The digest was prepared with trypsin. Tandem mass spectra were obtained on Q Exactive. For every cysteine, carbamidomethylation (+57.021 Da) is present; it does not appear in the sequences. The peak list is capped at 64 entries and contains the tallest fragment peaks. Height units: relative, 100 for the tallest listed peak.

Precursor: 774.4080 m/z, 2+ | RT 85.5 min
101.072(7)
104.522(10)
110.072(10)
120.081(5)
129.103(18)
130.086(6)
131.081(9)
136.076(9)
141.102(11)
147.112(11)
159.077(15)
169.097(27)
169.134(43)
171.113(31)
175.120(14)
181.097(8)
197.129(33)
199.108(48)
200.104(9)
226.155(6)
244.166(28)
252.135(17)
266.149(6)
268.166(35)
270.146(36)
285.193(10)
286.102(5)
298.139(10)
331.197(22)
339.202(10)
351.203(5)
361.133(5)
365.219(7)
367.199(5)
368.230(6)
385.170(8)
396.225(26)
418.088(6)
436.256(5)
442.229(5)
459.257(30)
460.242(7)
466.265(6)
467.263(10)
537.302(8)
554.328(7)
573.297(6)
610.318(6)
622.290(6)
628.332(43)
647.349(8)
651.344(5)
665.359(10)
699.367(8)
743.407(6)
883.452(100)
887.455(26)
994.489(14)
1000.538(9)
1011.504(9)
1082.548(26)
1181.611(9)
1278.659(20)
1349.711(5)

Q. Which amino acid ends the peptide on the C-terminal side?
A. The residue is lysine (K).

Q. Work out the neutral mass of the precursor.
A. 1546.801 Da, the result of (m/z minus 1.00728) times 2.

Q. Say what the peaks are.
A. 883.452 y9+, 199.108 b2+, 169.134 int PV-CO, 628.332 y6+, 270.146 b3+, 268.166 int APV, 197.129 int PV, 171.113 a2+, 244.166 y2+, 169.097 int PA, 396.225 int PVAQ, 1082.548 y11+, 331.197 y3+, 1278.659 y13+, 129.103 y1-H2O+, 252.135 b3-H2O+, 994.489 y10-NH3+, 141.102 int PA-CO, 147.112 y1+, 665.359 b7+, 298.139 int PAE, 339.202 a4+, 1181.611 y12+, 1011.504 y10+, 200.104 int AQ, 385.170 int PAES, 537.302 b6+, 647.349 b7-H2O+, 699.367 y7+, 181.097 b2-H2O+, 460.242 y4+, 101.072 Imm-Q, 365.219 int PAPV, 130.086 y1-NH3+, 610.318 y6-H2O+, 266.149 int PAP, 466.265 b5+, 226.155 y2-H2O+, 1349.711 y14+, 367.199 b4+, 442.229 y9++, 436.256 int PAPVA

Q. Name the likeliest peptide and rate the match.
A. TPAPVAQPSAPAESPK, probability 99%
Another precursor seems to contribute: SASDTSIGSGLNPSQK (2+), giving 159.077 b2+, 361.133 b4+, 459.257 y4+, 573.297 y5+, 743.407 y7+, 887.455 y9+, 1000.538 y10+